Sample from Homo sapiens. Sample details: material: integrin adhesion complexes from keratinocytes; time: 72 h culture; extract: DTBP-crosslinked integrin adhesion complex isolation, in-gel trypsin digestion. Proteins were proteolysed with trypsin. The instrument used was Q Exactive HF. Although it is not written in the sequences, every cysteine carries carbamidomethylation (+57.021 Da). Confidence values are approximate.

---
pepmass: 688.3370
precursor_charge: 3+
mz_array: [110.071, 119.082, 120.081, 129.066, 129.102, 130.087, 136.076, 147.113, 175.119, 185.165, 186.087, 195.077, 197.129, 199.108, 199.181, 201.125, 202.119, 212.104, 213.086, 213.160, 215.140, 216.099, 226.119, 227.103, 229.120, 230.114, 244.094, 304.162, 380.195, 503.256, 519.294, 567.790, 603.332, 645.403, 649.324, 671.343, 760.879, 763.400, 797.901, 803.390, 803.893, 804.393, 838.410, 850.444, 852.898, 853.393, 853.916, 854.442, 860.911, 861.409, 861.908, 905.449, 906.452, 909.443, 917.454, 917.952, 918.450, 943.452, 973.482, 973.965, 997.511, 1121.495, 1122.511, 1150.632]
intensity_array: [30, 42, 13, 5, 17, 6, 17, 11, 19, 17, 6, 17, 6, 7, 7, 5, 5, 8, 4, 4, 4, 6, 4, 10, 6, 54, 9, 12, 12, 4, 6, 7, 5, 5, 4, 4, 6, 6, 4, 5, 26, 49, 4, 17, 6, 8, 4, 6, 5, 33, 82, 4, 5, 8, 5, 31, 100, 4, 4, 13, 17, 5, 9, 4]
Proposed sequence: TQIN(+0.98)SQLRPMMSELEER, speculative; alternatively TQINSQ(+0.98)LRPMMSELEER, speculative
Peaks accounted for, assuming the first: y1 at 175.12, y2 at 304.16, y9 at 1121.50, y13^2+ at 803.39, y14^2+ at 860.91, y15^2+ at 917.45, b2 at 230.11, b2-H2O at 212.10, b2-NH3 at 213.09, a2 at 202.12